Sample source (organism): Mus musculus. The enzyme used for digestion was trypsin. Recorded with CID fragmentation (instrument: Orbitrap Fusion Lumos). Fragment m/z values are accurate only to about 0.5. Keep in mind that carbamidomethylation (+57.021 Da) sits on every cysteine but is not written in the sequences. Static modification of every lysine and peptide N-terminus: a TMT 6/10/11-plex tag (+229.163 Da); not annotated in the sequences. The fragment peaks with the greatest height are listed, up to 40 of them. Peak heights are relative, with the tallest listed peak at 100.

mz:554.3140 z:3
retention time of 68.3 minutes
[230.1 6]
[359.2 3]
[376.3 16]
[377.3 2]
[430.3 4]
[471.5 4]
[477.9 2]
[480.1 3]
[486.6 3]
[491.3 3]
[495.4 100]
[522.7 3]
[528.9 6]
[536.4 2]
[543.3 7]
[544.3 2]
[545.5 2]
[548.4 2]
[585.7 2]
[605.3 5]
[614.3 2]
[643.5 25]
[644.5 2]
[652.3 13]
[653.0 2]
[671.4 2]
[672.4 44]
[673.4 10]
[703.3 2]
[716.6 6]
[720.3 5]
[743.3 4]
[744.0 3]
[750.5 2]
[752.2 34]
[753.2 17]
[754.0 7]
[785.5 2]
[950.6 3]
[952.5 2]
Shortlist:
1. EALELRDNDK 0.99
PTMs: only the fixed ones
Calculated monoisotopic mass: 1659.9197 Da
Precursor mass error: +0.3 ppm
Matched intensity: 68%
Bond coverage: 9 of 9
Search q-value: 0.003
Neutral mass: 1659.920 Da
Peak identities: y_1 (376.3), y_2 (491.3), y_3 (605.3), y_4 (720.3), y_6^2 (495.4), y_9^2 (652.3), b_2 (430.3), b_3 (543.3), b_4 (672.4), b_5 (785.5), b_6^2 (471.5), b_7^2 (528.9), b_9^2 (643.5), y_1 13C (377.3), b_3 13C (544.3), b_4 13C (673.4)